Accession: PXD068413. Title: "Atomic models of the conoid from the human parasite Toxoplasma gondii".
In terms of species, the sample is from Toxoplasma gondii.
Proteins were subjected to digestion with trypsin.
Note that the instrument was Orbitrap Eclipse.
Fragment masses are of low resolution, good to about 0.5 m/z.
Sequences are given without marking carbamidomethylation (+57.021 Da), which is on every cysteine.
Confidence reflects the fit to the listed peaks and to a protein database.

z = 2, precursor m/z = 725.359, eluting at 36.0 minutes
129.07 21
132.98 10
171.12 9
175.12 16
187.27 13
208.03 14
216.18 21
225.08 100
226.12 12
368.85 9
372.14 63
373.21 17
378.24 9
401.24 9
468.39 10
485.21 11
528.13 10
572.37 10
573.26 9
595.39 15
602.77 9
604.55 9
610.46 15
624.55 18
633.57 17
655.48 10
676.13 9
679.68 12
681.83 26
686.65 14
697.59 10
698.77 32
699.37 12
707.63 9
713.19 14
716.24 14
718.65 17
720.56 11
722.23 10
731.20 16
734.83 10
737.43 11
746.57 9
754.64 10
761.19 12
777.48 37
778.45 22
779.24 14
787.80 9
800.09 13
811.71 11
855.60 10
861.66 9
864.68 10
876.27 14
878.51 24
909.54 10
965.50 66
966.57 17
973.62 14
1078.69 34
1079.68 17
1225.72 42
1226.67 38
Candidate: SHFLSTPTSPYGR, probability 99%
PTMs: none
Formula: C65H96N18O20
Cleavages seen: 6 of 12
Order not fixed by the main ion series: S1-H2, P7-G12
Annotated peaks:
175.12 → y1
225.08 → b2
372.14 → b3
373.21 → b3 isotope
378.24 → y3-NH3
485.21 → b4
572.37 → b5
777.48 → y7
778.45 → y7 isotope
878.51 → y8
965.50 → y9
966.57 → y9 isotope
1078.69 → y10
1079.68 → y10 isotope
1225.72 → y11
1226.67 → y11 isotope